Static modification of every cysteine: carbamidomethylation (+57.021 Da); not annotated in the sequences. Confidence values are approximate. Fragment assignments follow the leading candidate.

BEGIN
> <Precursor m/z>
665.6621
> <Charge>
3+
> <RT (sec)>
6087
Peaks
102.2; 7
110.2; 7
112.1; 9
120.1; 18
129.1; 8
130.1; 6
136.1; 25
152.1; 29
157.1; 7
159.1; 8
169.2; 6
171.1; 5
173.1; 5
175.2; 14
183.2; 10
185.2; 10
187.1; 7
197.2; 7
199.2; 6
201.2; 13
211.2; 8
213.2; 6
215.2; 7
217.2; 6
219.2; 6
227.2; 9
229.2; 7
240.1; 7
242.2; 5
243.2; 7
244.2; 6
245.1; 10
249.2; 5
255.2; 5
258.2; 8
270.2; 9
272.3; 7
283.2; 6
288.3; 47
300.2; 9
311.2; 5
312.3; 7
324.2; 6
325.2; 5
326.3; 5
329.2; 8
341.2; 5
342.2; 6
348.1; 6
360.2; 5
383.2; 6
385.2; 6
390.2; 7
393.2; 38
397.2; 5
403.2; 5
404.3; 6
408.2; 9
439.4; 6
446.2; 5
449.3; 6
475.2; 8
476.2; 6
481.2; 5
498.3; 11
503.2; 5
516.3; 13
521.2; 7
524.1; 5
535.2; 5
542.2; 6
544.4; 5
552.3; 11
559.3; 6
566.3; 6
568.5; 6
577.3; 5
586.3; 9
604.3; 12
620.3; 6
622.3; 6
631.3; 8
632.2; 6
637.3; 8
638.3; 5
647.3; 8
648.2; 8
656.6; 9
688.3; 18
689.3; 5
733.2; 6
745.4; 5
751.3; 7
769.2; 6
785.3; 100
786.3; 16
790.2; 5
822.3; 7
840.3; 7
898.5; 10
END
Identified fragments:
175.2 y(1) +R
288.3 y(2) +I
403.2 y(3) +D
516.3 y(4) +L
631.3 y(5) +D
688.3 y(6) +G
785.3 y(7) +P
393.2 y(7)^2
898.5 y(8) +L
245.1 b(2) +ED
408.2 b(3) +Y
521.2 b(4) +L
622.3 b(5) +T
840.3 b(7) +FA
270.2 y(2)-H2O
498.3 y(4)-H2O
227.2 b(2)-H2O
604.3 b(5)-H2O
120.1 immonium F
136.1 immonium Y
689.3 y(6) 13C
786.3 y(7) 13C
Possible sequences:
#1 EDYLTFAEQLPGDLDIR (confidence 99%)
Mods: none
Formula: C89H135N21O31
Monoisotopic mass: 1993.9633 Da
Share of listed intensity explained: 43%
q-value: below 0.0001
Order not fixed by the main ion series: E1-D2, F6-A7, E8-Q9

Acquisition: Taxonomy: Salmonella phage SPN3US. The sample: material: cells; medium: M9CA medium with glucose. Protein cleavage by trypsin. Acquisition was done on Orbitrap Fusion Lumos. The fragment scans are low resolution (about ±0.5 m/z).